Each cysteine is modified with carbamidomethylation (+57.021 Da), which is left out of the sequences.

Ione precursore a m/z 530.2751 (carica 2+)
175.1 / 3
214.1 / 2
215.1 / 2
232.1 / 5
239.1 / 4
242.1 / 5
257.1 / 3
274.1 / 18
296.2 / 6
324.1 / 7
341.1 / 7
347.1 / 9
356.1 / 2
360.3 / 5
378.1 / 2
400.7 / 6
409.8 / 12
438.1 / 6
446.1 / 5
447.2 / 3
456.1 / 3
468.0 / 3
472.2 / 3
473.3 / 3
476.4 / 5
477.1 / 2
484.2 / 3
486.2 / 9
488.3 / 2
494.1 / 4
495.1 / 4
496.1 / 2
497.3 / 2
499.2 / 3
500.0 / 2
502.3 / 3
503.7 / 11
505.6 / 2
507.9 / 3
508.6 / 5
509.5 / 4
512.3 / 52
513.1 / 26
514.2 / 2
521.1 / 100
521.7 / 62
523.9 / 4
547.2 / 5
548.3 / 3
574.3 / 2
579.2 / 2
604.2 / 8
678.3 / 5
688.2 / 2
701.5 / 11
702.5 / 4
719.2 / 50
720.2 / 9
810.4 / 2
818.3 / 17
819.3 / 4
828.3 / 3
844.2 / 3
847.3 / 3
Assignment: QLVN(deam)GTVDGR
Assignment confidence: 99%
Calculated mass: 1058.5356 Da; Backbone bonds with an ion: 8 of 9; Stretches of unproven order: Q1-L2
Peaks accounted for: 175.1 [y1]; 232.1 [y2]; 347.1 [y3]; 446.1 [y4]; 547.2 [y5]; 274.1 [y5++]; 604.2 [y6]; 719.2 [y7]; 818.3 [y8]; 409.8 [y8++]; 242.1 [b2]; 341.1 [b3]; 456.1 [b4]; 828.3 [b8]; 324.1 [b3-NH3]; 438.1 [b4-H2O]; 810.4 [b8-H2O]; 521.1 [prec-H2O++]; 720.2 [y7 iso1]; 819.3 [y8 iso1]

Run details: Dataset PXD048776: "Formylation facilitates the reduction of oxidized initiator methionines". Source species: Escherichia coli. Conditions of this sample: method: C18 nanoLC, Orbitrap Fusion Lumos, positive mode, DDA CID. Proteins were proteolysed with trypsin. MS/MS fragmentation: CID. Fragment m/z values are accurate only to about 0.5.